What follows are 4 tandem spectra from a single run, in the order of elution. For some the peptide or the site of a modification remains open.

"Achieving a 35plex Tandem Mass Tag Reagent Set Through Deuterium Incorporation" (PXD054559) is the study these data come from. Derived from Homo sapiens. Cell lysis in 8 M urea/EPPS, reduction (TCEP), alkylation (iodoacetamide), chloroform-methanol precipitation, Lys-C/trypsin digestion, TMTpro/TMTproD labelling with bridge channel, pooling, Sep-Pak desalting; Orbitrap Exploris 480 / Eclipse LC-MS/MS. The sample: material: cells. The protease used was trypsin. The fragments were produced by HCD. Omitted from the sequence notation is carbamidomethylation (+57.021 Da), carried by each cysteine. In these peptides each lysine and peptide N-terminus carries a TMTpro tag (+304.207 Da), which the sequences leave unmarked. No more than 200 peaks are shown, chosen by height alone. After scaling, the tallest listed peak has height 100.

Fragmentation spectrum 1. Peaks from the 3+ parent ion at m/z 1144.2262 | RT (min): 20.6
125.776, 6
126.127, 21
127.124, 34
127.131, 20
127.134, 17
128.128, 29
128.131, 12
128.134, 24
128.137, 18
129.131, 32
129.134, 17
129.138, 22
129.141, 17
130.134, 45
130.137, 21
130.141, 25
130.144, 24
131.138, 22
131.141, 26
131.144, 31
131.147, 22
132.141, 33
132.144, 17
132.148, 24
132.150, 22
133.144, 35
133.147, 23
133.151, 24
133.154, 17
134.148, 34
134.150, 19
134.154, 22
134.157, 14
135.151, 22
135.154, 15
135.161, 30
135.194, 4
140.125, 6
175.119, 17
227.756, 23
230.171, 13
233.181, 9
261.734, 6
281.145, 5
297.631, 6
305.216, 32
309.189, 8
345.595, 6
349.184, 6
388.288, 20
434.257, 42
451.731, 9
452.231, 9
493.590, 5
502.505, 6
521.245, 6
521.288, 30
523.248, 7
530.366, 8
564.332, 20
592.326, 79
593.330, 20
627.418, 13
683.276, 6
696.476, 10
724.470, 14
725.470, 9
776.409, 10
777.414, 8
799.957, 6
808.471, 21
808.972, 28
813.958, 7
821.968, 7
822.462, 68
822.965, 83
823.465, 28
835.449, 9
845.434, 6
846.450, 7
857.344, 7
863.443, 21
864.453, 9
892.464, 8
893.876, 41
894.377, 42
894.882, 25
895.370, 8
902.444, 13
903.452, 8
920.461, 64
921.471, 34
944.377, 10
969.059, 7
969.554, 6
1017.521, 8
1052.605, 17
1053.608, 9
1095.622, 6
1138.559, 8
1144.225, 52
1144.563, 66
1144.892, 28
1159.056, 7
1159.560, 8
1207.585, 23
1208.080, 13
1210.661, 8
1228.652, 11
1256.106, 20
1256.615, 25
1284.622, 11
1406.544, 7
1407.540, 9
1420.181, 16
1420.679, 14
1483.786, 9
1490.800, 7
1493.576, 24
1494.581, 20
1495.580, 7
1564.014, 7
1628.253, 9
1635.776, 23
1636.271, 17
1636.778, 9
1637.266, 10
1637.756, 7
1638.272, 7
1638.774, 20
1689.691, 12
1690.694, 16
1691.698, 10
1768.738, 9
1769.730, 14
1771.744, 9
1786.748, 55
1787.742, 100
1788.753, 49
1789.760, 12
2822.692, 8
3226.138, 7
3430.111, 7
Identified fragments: y1 = 175.119, y3 = 349.184, y6 = 683.276, y8 = 857.344, y9 = 944.377, y15 = 1406.544, y16 = 1493.576, y18 = 1689.691, y19 = 1786.748, y19++ = 893.876, b1 = 434.257, b2 = 521.288, b3 = 592.326, b5 = 776.409, b6 = 863.443, b7 = 920.461, b8 = 1017.521, b11++ = 822.462, b14++ = 969.059, y19-H2O = 1768.738, y19-NH3 = 1769.730, b6-H2O = 845.434, b7-H2O = 902.444, b11-NH3++ = 813.958, a3 = 564.332, a6 = 835.449, a7 = 892.464, int. PSSGPP = 523.248, int. PPK = 627.418, int. PPPK = 724.470, cleaved tag = 305.216, reporter = 126.127, reporter = 127.124, reporter = 127.131, reporter = 127.134, reporter = 128.128, reporter = 128.131, reporter = 128.134, reporter = 128.137, reporter = 129.131, reporter = 129.134, reporter = 129.138, reporter = 129.141, reporter = 130.134, reporter = 130.137, reporter = 130.141, reporter = 130.144, reporter = 131.138, reporter = 131.141, reporter = 131.144, reporter = 131.147, reporter = 132.141, reporter = 132.144, reporter = 132.148, reporter = 132.150, reporter = 133.144, reporter = 133.147, reporter = 133.151, reporter = 133.154, reporter = 134.148, reporter = 134.150, reporter = 134.154, reporter = 134.157, reporter = 135.151, reporter = 135.154, reporter = 135.161, b3 13C = 593.330, int. PPPK 13C = 725.470, b5 13C = 777.414, b11++ 13C = 822.965, b11++ 13C2 = 823.465, b6 13C = 864.453, y19++ 13C = 894.377, y19++ 13C2 = 894.882, b7-H2O 13C = 903.452, b7 13C = 921.471, b14++ 13C = 969.554, y15 13C = 1407.540, y16 13C = 1494.581, y16 13C2 = 1495.580, y18 13C = 1690.694, y18 13C2 = 1691.698, y19 13C = 1787.742, y19 13C2 = 1788.753, y19 13C3 = 1789.760
Top candidate: ESAPSSGPPPKPPVSSGSGSSSSSSSCSSR picked at isotope +1
How sure: very strong, 99%
Alternatives: nothing close
Elemental formula: C127[13C]14H231N37[15N]4O55S
Order not shown by the fragments: P4-S5, P9-K11, P13-V14, S16-S21, S25-C27

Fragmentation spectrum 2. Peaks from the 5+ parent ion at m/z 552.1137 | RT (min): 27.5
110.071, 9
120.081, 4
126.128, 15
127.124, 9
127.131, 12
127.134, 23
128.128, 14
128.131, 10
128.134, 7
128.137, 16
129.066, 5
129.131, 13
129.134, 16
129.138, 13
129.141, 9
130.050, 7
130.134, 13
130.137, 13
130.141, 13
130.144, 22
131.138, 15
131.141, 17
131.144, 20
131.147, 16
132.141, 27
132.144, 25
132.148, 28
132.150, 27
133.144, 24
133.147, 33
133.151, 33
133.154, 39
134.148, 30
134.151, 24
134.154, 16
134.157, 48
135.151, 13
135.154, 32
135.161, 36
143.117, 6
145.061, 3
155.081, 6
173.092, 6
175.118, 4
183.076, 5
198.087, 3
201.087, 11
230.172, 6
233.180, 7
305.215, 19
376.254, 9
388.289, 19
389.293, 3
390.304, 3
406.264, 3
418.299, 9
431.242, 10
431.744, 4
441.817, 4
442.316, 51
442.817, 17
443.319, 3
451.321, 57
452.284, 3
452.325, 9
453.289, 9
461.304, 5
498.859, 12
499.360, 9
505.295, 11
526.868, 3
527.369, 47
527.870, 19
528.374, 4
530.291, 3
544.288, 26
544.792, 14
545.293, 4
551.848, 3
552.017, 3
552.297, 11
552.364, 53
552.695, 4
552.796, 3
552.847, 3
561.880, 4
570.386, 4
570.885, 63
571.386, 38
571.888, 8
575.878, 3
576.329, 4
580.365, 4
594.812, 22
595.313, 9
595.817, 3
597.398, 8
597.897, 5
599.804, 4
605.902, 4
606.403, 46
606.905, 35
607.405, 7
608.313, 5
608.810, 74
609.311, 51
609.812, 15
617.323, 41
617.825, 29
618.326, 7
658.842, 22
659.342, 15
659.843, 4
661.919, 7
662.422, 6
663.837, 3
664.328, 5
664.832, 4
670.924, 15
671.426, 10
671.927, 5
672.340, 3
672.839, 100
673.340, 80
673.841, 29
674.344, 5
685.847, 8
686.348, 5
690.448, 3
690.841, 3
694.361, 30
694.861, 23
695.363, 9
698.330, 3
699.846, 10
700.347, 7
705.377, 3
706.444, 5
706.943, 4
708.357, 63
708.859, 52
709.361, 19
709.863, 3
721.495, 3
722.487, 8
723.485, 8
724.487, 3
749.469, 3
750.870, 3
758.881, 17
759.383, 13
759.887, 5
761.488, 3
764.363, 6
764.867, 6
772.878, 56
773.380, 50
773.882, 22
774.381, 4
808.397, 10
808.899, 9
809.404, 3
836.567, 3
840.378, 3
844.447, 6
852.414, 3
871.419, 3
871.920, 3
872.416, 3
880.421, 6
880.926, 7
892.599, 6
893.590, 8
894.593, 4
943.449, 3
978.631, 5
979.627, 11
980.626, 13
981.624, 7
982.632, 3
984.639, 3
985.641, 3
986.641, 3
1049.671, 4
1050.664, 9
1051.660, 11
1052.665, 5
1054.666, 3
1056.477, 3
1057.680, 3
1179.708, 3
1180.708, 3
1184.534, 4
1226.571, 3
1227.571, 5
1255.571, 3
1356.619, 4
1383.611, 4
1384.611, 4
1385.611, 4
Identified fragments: y1 = 451.321, y2++ = 442.316, y3++ = 498.859, y4++ = 527.369, y5++ = 570.885, y6++ = 606.403, y7++ = 670.924, y8++ = 706.444, b1 = 376.254, b2 = 505.295, b3 = 576.329, b4 = 705.377, b5++ = 431.242, b7++ = 544.288, b8++ = 608.810, b9++ = 672.839, b10++ = 708.357, b11++ = 772.878, b12++ = 808.397, b14++ = 880.421, y5-H2O++ = 561.880, y6-H2O++ = 597.398, y7-H2O++ = 661.919, b5-NH3 = 844.447, b8-H2O++ = 599.804, b9-H2O++ = 663.837, b9-NH3++ = 664.328, b10-NH3++ = 699.846, b11-NH3++ = 764.363, b14-H2O++ = 871.419, int. SG = 145.061, int. EA-CO = 173.092, int. EA-H2O = 183.076, int. EA = 201.087, int. SGLK = 690.448, cleaved tag = 305.215, reporter = 126.128, reporter = 127.124, reporter = 127.131, reporter = 127.134, reporter = 128.128, reporter = 128.131, reporter = 128.134, reporter = 128.137, reporter = 129.131, reporter = 129.134, reporter = 129.138, reporter = 129.141, reporter = 130.134, reporter = 130.137, reporter = 130.141, reporter = 130.144, reporter = 131.138, reporter = 131.141, reporter = 131.144, reporter = 131.147, reporter = 132.141, reporter = 132.144, reporter = 132.148, reporter = 132.150, reporter = 133.144, reporter = 133.147, reporter = 133.151, reporter = 133.154, reporter = 134.148, reporter = 134.151, reporter = 134.154, reporter = 134.157, reporter = 135.151, reporter = 135.154, reporter = 135.161, b5++ 13C = 431.744, y2++ 13C = 442.817, y2++ 13C2 = 443.319, y1 13C = 452.325, y3++ 13C = 499.360, y4++ 13C = 527.870, y4++ 13C2 = 528.374, b7++ 13C = 544.792, b7++ 13C2 = 545.293, y5++ 13C = 571.386, y5++ 13C2 = 571.888, y6-H2O++ 13C = 597.897, y6++ 13C = 606.905, y6++ 13C2 = 607.405, b8++ 13C = 609.311, b8++ 13C2 = 609.812, y7-H2O++ 13C = 662.422, b9-NH3++ 13C = 664.832, y7++ 13C = 671.426, y7++ 13C2 = 671.927, b9++ 13C = 673.340, b9++ 13C2 = 673.841, b9++ 13C3 = 674.344, b10-NH3++ 13C = 700.347, y8++ 13C = 706.943, b10++ 13C = 708.859, b10++ 13C2 = 709.361, b10++ 13C3 = 709.863, b11-NH3++ 13C = 764.867, b11++ 13C = 773.380, b11++ 13C2 = 773.882, b11++ 13C3 = 774.381, b12++ 13C = 808.899, b12++ 13C2 = 809.404, b14-H2O++ 13C = 871.920, b14-H2O++ 13C2 = 872.416, b14++ 13C = 880.926
Top candidate: AEAERPEEQAEASGLKK picked at isotope +1
How sure: very strong, 99%
Alternatives: nothing close
Elemental formula: C100[13C]21H202N26[15N]6O39
Order not shown by the fragments: P6-E7

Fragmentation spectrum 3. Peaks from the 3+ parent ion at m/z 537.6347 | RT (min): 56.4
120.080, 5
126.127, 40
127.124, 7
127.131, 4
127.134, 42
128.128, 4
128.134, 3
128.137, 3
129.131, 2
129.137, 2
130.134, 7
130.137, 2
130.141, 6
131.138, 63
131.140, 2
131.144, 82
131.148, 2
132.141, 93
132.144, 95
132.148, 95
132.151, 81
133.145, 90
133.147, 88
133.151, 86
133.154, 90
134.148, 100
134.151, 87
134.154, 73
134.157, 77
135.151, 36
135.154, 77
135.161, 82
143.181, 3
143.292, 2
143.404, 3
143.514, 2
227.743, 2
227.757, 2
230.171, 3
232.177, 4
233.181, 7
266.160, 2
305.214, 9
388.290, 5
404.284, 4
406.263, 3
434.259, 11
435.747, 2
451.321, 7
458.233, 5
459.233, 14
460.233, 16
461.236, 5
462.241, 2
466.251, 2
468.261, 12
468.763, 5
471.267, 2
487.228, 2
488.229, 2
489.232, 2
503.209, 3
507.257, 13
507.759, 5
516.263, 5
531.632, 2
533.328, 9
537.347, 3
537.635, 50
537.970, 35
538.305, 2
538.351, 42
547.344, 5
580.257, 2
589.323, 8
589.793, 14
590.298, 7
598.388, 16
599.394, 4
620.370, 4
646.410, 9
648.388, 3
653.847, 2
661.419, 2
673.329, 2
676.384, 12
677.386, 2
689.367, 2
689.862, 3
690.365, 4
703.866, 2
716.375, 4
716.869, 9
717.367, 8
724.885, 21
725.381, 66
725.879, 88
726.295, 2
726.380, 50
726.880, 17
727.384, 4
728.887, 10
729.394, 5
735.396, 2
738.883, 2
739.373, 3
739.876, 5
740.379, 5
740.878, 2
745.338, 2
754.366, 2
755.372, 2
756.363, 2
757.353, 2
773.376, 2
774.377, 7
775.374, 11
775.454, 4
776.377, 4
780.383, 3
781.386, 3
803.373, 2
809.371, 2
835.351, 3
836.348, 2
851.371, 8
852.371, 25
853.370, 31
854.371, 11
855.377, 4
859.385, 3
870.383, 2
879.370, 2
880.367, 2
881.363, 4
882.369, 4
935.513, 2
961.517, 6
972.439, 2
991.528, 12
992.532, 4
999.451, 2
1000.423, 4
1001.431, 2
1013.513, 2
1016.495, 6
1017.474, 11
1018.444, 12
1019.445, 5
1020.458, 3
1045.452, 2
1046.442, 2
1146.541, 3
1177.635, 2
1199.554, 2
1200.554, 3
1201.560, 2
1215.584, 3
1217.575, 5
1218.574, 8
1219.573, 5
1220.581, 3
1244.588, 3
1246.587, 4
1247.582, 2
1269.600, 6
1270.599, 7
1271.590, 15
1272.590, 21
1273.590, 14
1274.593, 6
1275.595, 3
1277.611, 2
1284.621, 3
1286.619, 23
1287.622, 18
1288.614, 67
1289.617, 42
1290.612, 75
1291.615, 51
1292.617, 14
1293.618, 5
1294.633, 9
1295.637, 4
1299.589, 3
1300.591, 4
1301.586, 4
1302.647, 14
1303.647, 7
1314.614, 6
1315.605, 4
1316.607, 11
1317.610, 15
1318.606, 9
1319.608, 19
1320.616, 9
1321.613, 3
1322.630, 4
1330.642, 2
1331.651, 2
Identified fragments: y1 = 451.321, y2 = 598.388, y3 = 735.396, y5 = 935.513, y5++ = 468.261, y7 = 1177.635, y7++ = 589.323, b1 = 434.259, b2 = 547.344, b3 = 676.384, b6 = 1013.513, a1 = 406.263, a3 = 648.388, p-H2O+++ = 531.632, p+++ = 537.635, immonium F = 120.080, cleaved tag = 305.214, reporter = 126.127, reporter = 127.124, reporter = 127.131, reporter = 127.134, reporter = 128.128, reporter = 128.134, reporter = 128.137, reporter = 129.131, reporter = 129.137, reporter = 130.134, reporter = 130.137, reporter = 130.141, reporter = 131.138, reporter = 131.140, reporter = 131.144, reporter = 131.148, reporter = 132.141, reporter = 132.144, reporter = 132.148, reporter = 132.151, reporter = 133.145, reporter = 133.147, reporter = 133.151, reporter = 133.154, reporter = 134.148, reporter = 134.151, reporter = 134.154, reporter = 134.157, reporter = 135.151, reporter = 135.154, reporter = 135.161, y5++ 13C = 468.763, p+++ 13C = 537.970, p+++ 13C2 = 538.305, y2 13C = 599.394, b3 13C = 677.386
Top candidate: ELETVDFK and a sodium ion in place of a proton (+21.982 Da), position not fixed by the fragments
How sure: very weak, 35%
Alternatives: something else (moderate, 65%)

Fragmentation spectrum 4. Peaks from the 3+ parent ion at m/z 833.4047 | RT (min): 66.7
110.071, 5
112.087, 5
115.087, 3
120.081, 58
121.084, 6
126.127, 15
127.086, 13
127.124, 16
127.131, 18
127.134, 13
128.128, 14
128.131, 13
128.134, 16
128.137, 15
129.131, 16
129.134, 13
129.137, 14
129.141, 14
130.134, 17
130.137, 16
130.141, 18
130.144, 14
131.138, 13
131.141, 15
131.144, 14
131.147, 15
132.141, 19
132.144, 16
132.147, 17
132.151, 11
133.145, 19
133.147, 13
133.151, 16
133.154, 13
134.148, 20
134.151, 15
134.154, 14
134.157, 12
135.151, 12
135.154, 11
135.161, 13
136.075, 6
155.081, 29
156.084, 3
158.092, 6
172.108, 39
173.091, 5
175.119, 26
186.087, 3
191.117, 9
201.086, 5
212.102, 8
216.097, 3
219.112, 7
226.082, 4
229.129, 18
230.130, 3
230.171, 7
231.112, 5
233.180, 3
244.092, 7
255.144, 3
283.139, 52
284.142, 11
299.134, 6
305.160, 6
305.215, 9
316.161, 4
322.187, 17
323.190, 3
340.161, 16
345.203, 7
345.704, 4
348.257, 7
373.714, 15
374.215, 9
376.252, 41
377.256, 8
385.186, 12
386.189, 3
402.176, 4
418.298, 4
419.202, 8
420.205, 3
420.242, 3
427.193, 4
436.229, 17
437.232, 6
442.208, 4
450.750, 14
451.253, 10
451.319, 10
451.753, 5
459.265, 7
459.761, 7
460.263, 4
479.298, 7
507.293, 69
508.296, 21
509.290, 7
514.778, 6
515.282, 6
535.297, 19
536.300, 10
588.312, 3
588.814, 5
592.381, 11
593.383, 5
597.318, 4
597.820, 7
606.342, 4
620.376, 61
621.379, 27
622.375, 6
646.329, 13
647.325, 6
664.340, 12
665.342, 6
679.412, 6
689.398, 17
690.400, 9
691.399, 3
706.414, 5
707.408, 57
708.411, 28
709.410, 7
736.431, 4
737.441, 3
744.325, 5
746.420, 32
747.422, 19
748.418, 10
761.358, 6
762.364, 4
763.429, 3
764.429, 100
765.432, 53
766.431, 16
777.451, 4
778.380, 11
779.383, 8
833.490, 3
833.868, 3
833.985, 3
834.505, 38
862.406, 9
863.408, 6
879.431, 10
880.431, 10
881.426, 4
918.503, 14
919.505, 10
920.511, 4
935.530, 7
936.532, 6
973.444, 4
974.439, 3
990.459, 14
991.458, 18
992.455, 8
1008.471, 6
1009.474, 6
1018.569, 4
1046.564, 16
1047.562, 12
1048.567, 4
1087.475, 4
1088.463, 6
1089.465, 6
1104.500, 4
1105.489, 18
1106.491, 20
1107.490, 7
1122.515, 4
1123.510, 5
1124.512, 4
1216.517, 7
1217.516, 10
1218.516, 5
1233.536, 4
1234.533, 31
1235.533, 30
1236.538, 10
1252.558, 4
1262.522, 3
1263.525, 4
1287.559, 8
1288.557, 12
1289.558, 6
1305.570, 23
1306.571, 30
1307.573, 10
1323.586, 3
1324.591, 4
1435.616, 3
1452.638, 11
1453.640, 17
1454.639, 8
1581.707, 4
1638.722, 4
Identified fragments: no assignments
Top candidate: unidentified